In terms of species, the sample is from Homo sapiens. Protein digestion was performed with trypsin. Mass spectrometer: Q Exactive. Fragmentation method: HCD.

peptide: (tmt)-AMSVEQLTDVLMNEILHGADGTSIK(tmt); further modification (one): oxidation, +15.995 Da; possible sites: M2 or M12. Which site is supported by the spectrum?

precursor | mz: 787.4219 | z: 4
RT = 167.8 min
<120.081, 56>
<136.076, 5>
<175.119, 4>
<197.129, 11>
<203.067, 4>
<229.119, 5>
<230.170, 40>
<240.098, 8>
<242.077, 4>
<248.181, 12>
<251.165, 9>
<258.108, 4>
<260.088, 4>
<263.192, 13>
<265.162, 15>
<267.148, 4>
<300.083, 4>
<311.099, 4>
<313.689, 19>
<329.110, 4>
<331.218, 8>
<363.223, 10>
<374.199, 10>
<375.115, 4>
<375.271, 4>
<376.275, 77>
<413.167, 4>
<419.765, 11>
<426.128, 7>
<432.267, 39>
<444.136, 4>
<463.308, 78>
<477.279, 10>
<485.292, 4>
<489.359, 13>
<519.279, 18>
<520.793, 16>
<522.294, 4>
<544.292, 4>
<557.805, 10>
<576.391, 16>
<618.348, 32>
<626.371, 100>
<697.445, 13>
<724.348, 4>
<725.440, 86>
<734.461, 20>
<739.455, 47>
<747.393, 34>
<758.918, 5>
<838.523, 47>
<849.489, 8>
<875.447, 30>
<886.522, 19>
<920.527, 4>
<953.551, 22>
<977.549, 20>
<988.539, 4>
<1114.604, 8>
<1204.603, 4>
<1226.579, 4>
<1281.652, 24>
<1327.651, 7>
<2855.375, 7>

The position is M12, as in (tmt)-AMSVEQLTDVLM(ox)NEILHGADGTSIK(tmt). Checked against b4 at 618.348, b5 at 747.393 and b6 at 875.447: M12 fits, no fit for M2.

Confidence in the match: 90%
Assigned peaks: 376.275 (y1), 230.170 (tag ion), 747.393 (b5), 618.348 (b4), 875.447 (b6), 734.461 (y5), 977.549 (y8), 519.279 (b3), 576.391 (y3), 489.359 (y2), 557.805 (y9^2), 849.489 (y6), 1114.604 (y9), 920.527 (y7), 1204.603 (b9), 988.539 (b7)